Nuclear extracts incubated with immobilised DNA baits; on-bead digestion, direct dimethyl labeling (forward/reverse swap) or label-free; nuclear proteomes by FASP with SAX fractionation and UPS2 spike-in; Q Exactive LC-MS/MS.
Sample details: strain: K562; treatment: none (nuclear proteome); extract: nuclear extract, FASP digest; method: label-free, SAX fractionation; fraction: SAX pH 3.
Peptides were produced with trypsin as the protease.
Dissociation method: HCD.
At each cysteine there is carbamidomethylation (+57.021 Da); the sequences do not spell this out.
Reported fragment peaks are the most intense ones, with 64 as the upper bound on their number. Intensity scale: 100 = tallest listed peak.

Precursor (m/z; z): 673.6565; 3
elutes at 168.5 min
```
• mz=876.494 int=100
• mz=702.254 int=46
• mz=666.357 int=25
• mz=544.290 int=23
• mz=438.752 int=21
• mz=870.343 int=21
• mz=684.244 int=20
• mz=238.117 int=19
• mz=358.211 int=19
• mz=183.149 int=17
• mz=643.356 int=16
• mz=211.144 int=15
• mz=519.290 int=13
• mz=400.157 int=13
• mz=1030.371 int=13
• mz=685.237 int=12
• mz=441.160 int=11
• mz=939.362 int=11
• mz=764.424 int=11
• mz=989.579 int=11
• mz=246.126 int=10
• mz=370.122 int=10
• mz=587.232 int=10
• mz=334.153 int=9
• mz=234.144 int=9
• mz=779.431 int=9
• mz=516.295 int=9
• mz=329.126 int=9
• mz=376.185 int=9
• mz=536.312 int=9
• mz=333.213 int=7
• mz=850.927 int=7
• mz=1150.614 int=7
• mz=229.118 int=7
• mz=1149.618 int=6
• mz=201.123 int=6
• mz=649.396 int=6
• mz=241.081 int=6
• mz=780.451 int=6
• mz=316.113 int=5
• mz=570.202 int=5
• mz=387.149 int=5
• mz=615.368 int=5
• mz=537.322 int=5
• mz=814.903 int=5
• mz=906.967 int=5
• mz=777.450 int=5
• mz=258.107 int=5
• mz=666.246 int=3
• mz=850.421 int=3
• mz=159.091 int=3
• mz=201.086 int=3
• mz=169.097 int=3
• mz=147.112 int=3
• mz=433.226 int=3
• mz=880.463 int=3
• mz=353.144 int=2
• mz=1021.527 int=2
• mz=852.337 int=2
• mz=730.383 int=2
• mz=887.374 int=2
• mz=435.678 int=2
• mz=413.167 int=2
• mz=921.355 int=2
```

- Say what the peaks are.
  {"147.112": "y1", "234.144": "y2", "333.213": "y3", "519.290": "y4", "666.357": "y5", "876.494": "y7", "438.752": "y7 2+", "989.579": "y8", "1149.618": "y9", "258.107": "b2", "387.149": "b3", "587.232": "b5", "702.254": "b6", "870.343": "b8", "1030.371": "b9", "241.081": "b2-NH3", "370.122": "b3-NH3", "441.160": "b4-NH3", "570.202": "b5-NH3", "684.244": "b6-H2O", "852.337": "b8-H2O", "169.097": "internal PA", "183.149": "internal IP-CO", "201.086": "internal EA", "211.144": "internal IP", "316.113": "internal AED", "329.126": "internal PAC", "334.153": "internal FW", "358.211": "internal PIF", "413.167": "internal AEDP", "544.290": "internal PIFW", "643.356": "internal PIFWV", "159.091": "immonium W", "1150.614": "y9 iso1"}

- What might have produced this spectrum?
  QEEAEDPACIPIFWVSK
Probability correct: 99%

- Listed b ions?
  b2, b3, b5, b6, b8 and b9.

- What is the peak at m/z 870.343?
  m/z 870.343 corresponds to b8, i.e. the first 8 residues (QEEAEDPA), charge 1+.

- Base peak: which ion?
  m/z 876.494 is y7: the last 7 residues (PIFWVSK), charge 1+.